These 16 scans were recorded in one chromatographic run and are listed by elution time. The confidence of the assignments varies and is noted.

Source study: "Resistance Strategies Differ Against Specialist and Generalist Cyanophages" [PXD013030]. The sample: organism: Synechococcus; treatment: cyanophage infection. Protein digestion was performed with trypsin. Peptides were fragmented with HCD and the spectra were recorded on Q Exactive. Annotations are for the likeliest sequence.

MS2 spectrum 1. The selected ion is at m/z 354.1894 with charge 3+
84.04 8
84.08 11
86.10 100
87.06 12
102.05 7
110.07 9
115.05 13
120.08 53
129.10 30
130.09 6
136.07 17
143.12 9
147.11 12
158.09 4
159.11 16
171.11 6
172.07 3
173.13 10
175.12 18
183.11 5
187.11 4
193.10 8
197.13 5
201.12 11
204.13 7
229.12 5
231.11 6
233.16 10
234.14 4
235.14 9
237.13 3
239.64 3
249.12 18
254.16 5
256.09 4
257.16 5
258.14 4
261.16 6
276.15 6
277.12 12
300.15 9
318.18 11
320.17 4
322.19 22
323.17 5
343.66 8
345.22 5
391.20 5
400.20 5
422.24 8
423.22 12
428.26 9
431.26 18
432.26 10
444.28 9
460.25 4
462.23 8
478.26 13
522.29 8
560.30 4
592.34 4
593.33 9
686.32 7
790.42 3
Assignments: {"84.04": "Imm-E-H2O", "86.10": "Imm-L/I", "102.05": "Imm-E", "110.07": "Imm-H", "120.08": "Imm-F", "158.09": "y1-NH3", "175.12": "y1", "233.16": "a2", "261.16": "b2", "300.15": "y5(2+)", "343.66": "y6(2+)", "391.20": "y3", "400.20": "y7(2+)", "462.23": "y4", "686.32": "y6"}
Assignment: LFLSHASER at M+1, 0.85
Share of listed intensity explained: 38%; Precursor neutral mass: 1059.546 Da (M+1 peak); Order not shown by the fragments: L1-F2, S7-E8

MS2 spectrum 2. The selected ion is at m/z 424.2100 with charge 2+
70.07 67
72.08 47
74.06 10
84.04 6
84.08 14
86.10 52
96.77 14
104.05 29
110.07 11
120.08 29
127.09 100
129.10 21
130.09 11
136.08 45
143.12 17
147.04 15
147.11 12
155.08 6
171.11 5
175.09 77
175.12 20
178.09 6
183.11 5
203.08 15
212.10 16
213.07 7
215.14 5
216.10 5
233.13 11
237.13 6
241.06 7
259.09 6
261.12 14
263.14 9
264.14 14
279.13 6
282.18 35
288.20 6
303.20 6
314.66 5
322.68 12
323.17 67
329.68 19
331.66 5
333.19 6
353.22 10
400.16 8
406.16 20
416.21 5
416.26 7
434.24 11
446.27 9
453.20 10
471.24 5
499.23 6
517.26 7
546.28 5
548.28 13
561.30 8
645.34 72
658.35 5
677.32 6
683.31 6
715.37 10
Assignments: {"70.07": "Imm-P", "86.10": "Imm-L/I", "104.05": "Imm-M", "175.12": "y1", "329.68": "y6(2+)", "333.19": "y3", "446.27": "y4", "561.30": "y5", "658.35": "y6", "715.37": "y7"}
Assignment: MGPDLSAR at M+1, 0.95
Share of listed intensity explained: 20%; Precursor neutral mass: 846.405 Da (M+1 peak); Order not shown by the fragments: S6-A7

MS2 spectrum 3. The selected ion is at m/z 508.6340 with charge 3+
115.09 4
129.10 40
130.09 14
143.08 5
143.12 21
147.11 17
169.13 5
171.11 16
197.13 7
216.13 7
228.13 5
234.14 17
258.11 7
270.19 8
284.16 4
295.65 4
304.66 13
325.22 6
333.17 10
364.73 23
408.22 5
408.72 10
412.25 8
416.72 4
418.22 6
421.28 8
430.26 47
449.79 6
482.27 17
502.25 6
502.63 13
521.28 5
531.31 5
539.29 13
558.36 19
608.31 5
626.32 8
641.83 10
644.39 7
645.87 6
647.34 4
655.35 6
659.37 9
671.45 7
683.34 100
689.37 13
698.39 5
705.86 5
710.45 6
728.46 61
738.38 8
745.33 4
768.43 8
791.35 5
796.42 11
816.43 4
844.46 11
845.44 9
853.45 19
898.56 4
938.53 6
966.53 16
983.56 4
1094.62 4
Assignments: {"129.10": "y1-H2O", "130.09": "y1-NH3", "143.12": "GI-CO internal", "147.11": "y1", "169.13": "PV-CO internal", "171.11": "GI internal", "197.13": "PV internal", "216.13": "y2-H2O", "228.13": "GIG internal", "234.14": "y2", "284.16": "PVS internal", "325.22": "KPV internal", "364.73": "y7(2+)", "412.25": "y4-H2O", "421.28": "y8(2+)", "430.26": "y4", "449.79": "y9(2+)", "502.63": "precursor-H2O(3+)", "521.28": "b5-H2O", "539.29": "b5", "558.36": "y5", "608.31": "b6-H2O", "626.32": "b6", "645.87": "b13(2+)", "671.45": "y6", "683.34": "b7", "710.45": "y7-H2O", "728.46": "y7", "796.42": "b8", "853.45": "b9", "898.56": "y9", "938.53": "a10", "966.53": "b10", "1094.62": "b11"}
Assignment: QIPE(+14.02)GSGIGIKPVSK, 0.80
Precursor neutral mass: 1522.880 Da

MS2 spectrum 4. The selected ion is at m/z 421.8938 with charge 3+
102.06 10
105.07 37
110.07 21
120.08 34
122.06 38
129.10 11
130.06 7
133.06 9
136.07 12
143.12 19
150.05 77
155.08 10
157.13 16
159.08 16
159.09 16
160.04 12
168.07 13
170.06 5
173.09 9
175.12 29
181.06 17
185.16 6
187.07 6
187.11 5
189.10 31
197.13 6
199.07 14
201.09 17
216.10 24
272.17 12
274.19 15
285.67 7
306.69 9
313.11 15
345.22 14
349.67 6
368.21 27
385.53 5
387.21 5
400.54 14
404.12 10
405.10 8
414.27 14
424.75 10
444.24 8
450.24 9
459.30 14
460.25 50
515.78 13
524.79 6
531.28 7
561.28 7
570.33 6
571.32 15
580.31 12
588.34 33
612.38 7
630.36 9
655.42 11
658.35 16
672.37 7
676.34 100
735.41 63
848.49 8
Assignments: {"102.06": "Imm-E", "120.08": "Imm-F", "175.12": "y1", "199.07": "b2-NH3", "216.10": "b2", "274.19": "y2", "285.67": "y4-H2O(2+)", "368.21": "y5(2+)", "424.75": "y6(2+)", "459.30": "y3", "515.78": "y8-H2O(2+)", "524.79": "y8(2+)", "570.33": "y4-H2O", "571.32": "y4-NH3", "580.31": "y9-NH3(2+)", "588.34": "y4", "735.41": "y5", "848.49": "y6"}
Assignment: SQEAIFEK(+57.02)VR, 0.75
Precursor neutral mass: 1262.660 Da

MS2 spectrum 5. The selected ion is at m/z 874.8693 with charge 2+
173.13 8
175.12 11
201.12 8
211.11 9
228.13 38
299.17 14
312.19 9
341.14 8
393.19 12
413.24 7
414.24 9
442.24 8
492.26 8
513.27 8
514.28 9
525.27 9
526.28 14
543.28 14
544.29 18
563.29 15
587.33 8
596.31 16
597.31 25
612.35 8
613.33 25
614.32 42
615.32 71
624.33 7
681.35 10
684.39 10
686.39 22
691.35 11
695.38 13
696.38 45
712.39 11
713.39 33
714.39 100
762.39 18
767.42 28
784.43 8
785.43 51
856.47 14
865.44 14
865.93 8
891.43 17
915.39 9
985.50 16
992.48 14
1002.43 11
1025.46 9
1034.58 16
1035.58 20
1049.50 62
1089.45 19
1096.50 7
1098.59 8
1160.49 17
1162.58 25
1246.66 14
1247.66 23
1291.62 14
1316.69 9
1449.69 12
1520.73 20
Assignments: {"175.12": "y1", "915.39": "y9", "1002.43": "y10", "1025.46": "y11-CH4SO", "1089.45": "y11", "1096.50": "y12-CH4SO", "1160.49": "y12"}
Assignment: GDGMGGLASSGGSM(+15.99)FSSAR at M+1, 0.80
Precursor neutral mass: 1747.724 Da (M+1 peak)

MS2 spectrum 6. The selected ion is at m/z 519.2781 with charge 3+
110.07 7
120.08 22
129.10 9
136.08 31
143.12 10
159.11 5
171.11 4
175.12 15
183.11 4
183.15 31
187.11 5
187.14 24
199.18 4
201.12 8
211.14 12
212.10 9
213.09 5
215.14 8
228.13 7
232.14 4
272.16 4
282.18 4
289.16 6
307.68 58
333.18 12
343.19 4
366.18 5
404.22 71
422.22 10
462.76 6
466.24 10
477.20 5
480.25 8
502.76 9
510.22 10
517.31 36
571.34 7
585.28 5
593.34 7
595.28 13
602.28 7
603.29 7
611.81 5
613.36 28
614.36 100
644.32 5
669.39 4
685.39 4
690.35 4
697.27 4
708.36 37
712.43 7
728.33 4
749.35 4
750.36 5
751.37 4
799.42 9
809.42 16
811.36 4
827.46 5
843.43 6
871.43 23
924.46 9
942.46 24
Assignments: {"110.07": "Imm-H", "136.08": "Imm-Y", "175.12": "y1", "183.15": "PI-CO internal", "211.14": "PI internal", "232.14": "y2", "272.16": "b2", "282.18": "API internal", "307.68": "y6(2+)", "333.18": "y3", "343.19": "b3", "366.18": "HLD internal", "404.22": "y4", "480.25": "b4", "517.31": "y5", "593.34": "b5", "614.36": "y6", "685.39": "y7", "690.35": "b6-H2O", "708.36": "b6", "843.43": "a7", "871.43": "b7", "924.46": "b8-H2O", "942.46": "b8"}
Assignment: (+57.02)-TIAHLDYAPIATGR, 0.45 or TIAH(+57.02)LDYAPIATGR, 0.15
Same sequence; the site is what is uncertain.
Precursor neutral mass: 1554.812 Da

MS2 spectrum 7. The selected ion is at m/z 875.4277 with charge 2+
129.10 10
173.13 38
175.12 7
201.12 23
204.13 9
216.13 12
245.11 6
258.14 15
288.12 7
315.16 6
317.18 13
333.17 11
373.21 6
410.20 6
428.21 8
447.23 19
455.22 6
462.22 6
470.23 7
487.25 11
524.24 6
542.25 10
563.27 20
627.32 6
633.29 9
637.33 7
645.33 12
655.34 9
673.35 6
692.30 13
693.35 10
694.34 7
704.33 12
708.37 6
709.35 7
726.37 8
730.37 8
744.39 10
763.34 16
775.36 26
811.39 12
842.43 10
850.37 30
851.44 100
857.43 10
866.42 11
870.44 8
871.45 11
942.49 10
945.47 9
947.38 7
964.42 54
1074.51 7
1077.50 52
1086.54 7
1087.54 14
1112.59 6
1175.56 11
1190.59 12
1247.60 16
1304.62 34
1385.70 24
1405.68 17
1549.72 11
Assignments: {"129.10": "y1-H2O", "173.13": "a2", "201.12": "b2", "258.14": "b3", "288.12": "SAE internal", "315.16": "y2-H2O", "333.17": "y2", "428.21": "b5-H2O", "462.22": "y3", "542.25": "b7-H2O", "563.27": "y4", "655.34": "b8-H2O", "673.35": "b8", "692.30": "y5", "694.34": "y13-H2O(2+)", "763.34": "y6", "775.36": "y15(2+)", "850.37": "y7", "866.42": "precursor-H2O(2+)", "947.38": "y8-NH3", "964.42": "y8", "1077.50": "y9", "1190.59": "y10", "1247.60": "y11", "1304.62": "y12", "1405.68": "y13", "1549.72": "y15"}
Assignment: SIGSTGGLLNSAETEE(+57.02)K, 0.35 or SIGSTGGLLNSAETEEK(+57.02), 0.35
Same sequence; the site is what is uncertain.
Precursor neutral mass: 1748.841 Da

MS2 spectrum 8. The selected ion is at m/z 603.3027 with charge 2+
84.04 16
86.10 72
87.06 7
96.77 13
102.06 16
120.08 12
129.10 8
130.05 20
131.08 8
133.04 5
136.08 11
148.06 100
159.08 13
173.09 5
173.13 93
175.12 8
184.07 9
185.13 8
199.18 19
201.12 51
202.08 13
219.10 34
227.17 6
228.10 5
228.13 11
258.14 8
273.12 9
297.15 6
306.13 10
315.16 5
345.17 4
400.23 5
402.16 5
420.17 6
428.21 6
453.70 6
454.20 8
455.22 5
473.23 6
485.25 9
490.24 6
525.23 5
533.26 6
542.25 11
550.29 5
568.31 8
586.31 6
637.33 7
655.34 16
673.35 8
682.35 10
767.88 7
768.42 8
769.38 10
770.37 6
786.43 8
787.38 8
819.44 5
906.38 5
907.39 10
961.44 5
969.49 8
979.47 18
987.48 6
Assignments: {"84.04": "Imm-E-H2O", "86.10": "Imm-L/I", "87.06": "Imm-N", "102.06": "Imm-E", "130.05": "y1-H2O", "131.08": "TG-CO internal", "148.06": "y1", "159.08": "TG internal", "173.13": "a2", "184.07": "NS-H2O internal", "199.18": "LL-CO internal", "201.12": "b2", "202.08": "NS internal", "219.10": "y2", "227.17": "LL internal", "228.13": "LN internal", "258.14": "b3", "273.12": "NSA internal", "297.15": "LNS-H2O internal", "306.13": "y3", "315.16": "LNS internal", "345.17": "b4", "402.16": "y4-H2O", "420.17": "y4", "428.21": "b5-H2O", "533.26": "y5", "542.25": "b7-H2O", "655.34": "b8-H2O", "673.35": "b8", "768.42": "b9-H2O", "786.43": "b9", "969.49": "b11-H2O"}
Assignment: SIGSTGGLLNSAE, 0.99
Share of listed intensity explained: 72%; Precursor neutral mass: 1204.591 Da; Order not shown by the fragments: S1-I2, T5-L8

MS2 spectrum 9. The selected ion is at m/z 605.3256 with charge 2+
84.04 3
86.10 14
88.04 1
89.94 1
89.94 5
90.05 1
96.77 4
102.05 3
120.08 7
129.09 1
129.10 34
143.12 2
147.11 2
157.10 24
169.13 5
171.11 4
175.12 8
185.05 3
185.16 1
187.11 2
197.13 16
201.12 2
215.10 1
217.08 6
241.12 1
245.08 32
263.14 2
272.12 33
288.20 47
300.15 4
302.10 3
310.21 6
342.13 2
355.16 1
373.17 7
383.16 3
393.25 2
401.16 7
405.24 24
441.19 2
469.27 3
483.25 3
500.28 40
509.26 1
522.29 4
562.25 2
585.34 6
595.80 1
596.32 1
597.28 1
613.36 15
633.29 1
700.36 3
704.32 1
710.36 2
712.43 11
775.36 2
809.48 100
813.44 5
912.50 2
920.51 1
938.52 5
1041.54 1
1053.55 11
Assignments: nothing assigned
Assignment: none found
Precursor neutral mass: 1208.637 Da

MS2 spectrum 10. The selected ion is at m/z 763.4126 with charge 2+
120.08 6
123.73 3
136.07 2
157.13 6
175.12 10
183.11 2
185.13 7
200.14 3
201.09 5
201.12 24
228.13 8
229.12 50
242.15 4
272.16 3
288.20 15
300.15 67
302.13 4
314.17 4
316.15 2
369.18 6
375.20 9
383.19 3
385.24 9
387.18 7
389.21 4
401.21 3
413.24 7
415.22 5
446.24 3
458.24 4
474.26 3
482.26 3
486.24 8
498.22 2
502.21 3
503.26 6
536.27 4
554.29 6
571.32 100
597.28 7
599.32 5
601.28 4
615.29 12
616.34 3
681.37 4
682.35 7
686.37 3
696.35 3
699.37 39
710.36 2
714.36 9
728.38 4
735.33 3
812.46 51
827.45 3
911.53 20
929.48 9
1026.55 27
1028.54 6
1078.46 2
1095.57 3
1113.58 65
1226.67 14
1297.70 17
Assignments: nothing assigned
Assignment: unidentified
Precursor neutral mass: 1524.811 Da

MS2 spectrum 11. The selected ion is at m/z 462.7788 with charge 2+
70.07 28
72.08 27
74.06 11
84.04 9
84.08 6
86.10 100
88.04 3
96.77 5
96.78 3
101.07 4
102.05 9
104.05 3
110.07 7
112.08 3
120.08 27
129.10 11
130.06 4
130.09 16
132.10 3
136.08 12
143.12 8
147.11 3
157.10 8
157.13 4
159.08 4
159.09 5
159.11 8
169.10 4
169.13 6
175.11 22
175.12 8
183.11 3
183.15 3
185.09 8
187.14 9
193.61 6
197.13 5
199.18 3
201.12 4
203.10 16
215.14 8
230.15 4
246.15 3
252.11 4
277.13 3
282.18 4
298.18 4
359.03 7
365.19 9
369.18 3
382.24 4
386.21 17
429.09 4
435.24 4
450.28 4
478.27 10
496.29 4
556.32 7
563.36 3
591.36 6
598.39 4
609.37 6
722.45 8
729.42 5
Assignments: {"74.06": "a1", "86.10": "Imm-L/I", "110.07": "Imm-H", "132.10": "y1", "175.11": "a2", "185.09": "b2-H2O", "203.10": "b2", "298.18": "b3-H2O", "365.19": "LNH internal", "382.24": "y3", "478.27": "y4-H2O", "496.29": "y4", "609.37": "y5", "722.45": "y6"}
Assignment: TTLLNHIL, 0.80
Precursor neutral mass: 923.543 Da

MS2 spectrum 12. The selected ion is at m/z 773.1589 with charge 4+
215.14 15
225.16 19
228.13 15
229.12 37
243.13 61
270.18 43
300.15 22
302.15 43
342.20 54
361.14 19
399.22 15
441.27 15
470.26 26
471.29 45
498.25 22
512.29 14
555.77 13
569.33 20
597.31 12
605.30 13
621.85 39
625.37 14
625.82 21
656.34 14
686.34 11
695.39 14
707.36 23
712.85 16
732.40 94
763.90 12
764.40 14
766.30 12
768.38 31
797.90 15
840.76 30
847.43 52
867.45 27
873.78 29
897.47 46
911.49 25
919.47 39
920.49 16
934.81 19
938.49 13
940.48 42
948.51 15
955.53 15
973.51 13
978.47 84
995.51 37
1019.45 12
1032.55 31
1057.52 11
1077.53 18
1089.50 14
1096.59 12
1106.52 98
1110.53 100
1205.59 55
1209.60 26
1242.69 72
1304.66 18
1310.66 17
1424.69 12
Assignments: {"228.13": "GAV internal", "300.15": "EAV internal", "471.29": "y5", "498.25": "y10(2+)", "555.77": "y11(2+)", "605.30": "y12(2+)", "695.39": "b13-H2O(2+)", "712.85": "y14(2+)", "768.38": "y7", "797.90": "y16(2+)", "867.45": "y8", "938.49": "y9", "955.53": "b9", "973.51": "y28(3+)", "978.47": "y10-NH3", "995.51": "y10", "1110.53": "y11", "1209.60": "y12", "1310.66": "y13", "1424.69": "y14"}
Assignment: GLLEAVTDRPELLSGLNTVDGAVC(+57.02)HPGVAK at M+1, 0.90
Share of listed intensity explained: 30%; Precursor neutral mass: 3088.606 Da (M+1 peak); Order not shown by the fragments: G1-L2, L3-R9, P10-S14, G15-L16, C24-H25, P26-K30

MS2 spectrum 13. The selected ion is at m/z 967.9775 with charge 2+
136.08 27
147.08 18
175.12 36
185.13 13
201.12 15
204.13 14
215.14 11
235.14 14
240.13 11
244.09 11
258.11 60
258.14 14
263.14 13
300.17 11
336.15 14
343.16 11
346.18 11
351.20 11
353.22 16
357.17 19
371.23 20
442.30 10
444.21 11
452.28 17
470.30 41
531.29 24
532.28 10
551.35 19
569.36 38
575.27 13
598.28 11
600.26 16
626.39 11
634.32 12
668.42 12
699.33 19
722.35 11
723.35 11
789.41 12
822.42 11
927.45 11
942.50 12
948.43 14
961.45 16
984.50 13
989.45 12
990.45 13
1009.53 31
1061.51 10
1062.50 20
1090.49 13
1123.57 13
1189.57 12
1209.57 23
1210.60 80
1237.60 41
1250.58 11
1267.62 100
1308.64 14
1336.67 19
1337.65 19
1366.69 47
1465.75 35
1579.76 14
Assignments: {"136.08": "Imm-Y", "175.12": "y1", "789.41": "y7", "961.45": "y9", "1062.50": "y10", "1209.57": "y11"}
Assignment: YITYAIFTGDASVLEDR at M+1, 0.80
Precursor neutral mass: 1933.940 Da (M+1 peak)

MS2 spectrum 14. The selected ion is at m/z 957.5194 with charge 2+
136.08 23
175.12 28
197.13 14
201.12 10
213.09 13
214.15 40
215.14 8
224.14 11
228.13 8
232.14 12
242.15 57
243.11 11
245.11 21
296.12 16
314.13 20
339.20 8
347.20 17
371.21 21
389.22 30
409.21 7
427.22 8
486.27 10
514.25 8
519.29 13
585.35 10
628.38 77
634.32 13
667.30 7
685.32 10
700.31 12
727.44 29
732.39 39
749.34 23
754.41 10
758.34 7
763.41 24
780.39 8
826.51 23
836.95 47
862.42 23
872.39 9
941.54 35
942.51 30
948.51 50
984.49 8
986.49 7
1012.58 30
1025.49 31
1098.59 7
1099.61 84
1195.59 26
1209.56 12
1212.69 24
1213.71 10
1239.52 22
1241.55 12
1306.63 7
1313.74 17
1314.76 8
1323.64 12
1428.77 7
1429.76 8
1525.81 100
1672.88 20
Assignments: {"175.12": "y1", "197.13": "VP internal", "201.12": "LS internal", "213.09": "PD internal", "214.15": "a2", "215.14": "TL internal", "224.14": "b2-H2O", "242.15": "b2", "296.12": "PDT-H2O internal", "314.13": "PDT internal", "347.20": "y3", "371.21": "b3-H2O", "389.22": "b3", "427.22": "PDTL internal", "486.27": "b4", "514.25": "PDTLS internal", "628.38": "y6", "685.32": "b6-NH3", "727.44": "y7", "754.41": "y15-H2O(2+)", "763.41": "y15(2+)", "826.51": "y8", "836.95": "y16(2+)", "941.54": "y9", "948.51": "precursor-H2O(2+)", "1012.58": "y10", "1099.61": "y11", "1212.69": "y12", "1313.74": "y13", "1428.77": "y14", "1429.76": "y14+i", "1525.81": "y15", "1672.88": "y16"}
Assignment: QIFPDTLSADVVPALTAR, 0.99
Share of listed intensity explained: 67%; Precursor neutral mass: 1913.024 Da; Order not shown by the fragments: Q1-I2, P13-L15, T16-A17

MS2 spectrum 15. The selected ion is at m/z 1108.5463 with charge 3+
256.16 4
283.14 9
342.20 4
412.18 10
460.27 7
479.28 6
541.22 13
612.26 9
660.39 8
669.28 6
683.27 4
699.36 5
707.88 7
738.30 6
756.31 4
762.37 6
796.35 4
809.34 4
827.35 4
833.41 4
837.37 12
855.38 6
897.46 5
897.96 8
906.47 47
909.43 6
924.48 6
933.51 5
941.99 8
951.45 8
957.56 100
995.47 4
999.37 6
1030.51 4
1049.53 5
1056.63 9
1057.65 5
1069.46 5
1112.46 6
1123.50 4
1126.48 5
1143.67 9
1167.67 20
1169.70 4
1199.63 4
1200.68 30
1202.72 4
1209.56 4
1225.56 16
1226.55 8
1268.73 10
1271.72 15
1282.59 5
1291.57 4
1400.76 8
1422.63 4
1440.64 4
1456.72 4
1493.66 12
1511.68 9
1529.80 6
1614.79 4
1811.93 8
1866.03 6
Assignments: {"342.20": "b3", "460.27": "y4", "660.39": "y6", "762.37": "b6", "909.43": "b7", "1049.53": "y22(2+)", "1069.46": "b8", "1126.48": "b9", "1225.56": "b10", "1282.59": "b11"}
Assignment: LIDYQEFC(+57.02)GVGGSAPGQEEAGSVPTITVAELK at M+1, 0.90
Share of listed intensity explained: 11%; Precursor neutral mass: 3322.617 Da (M+1 peak); Order not shown by the fragments: L1-D3, Y4-E6, G12-I26, T27-V28, A29-K32

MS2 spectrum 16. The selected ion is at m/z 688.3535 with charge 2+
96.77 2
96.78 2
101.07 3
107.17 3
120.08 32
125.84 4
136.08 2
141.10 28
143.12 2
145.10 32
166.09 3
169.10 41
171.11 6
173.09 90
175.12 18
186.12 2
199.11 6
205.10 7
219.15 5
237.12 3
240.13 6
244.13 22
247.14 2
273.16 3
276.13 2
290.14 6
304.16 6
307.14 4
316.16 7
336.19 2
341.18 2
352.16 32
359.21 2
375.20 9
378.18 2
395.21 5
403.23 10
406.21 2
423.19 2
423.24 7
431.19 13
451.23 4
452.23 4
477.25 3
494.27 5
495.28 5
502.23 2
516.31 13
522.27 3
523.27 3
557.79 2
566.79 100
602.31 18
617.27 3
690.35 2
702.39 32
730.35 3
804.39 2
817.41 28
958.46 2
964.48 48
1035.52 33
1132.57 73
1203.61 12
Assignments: nothing assigned
Assignment: unassigned
Precursor neutral mass: 1374.692 Da